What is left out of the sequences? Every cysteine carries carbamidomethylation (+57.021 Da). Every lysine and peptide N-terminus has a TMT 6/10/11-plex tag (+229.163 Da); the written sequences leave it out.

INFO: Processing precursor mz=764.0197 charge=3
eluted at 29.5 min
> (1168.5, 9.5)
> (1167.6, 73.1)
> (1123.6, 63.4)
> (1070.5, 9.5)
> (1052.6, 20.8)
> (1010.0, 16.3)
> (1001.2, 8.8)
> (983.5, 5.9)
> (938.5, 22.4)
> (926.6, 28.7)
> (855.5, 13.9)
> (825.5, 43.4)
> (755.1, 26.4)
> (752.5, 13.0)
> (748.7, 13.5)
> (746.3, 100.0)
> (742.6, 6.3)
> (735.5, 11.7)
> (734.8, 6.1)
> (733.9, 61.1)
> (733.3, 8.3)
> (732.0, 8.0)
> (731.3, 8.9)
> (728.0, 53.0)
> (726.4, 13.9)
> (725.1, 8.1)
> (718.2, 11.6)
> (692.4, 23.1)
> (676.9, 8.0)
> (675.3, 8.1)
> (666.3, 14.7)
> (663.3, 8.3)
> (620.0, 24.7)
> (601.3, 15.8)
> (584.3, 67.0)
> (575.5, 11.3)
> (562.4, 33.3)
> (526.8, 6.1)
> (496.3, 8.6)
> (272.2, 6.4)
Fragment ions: y(10) 1167.6, y(10)++ 584.3, b(8) 1123.6, b(5) 825.5, b(8)++ 562.4, y(11)++ 620.0, b(6) 938.5, b(7) 1052.6, b(16)++ 1010.0, y(6) 726.4, y(7) 855.5, y(10)-H2O++ 575.5, y(9) 1070.5, y(10) isotope 1168.5, b(16)-H2O++ 1001.2, y(4) 496.3, y(13)++ 733.3, y(12)++ 676.9, y(2) 272.2, y(8) 983.5
Best hit: EYSSELNAPSQES(fo)DSHPR
Match probability: 75%
Could also be: EYSSELNAPSQESDS(fo)HPR, probability 10%; other, probability 15%
Positional isomers that this scan does not fully resolve.
Organism: Homo sapiens; Precursor neutral mass: 2289.037 Da

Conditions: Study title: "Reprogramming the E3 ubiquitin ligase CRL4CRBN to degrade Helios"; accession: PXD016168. Derived from Homo sapiens. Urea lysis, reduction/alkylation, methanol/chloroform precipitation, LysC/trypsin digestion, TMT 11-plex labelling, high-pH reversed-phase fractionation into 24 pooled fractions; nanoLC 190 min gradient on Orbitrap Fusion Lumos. The digest was prepared with trypsin. The measurements used Orbitrap Fusion Lumos as the mass spectrometer and CID for fragmentation. Fragment tolerance: 0.5 m/z.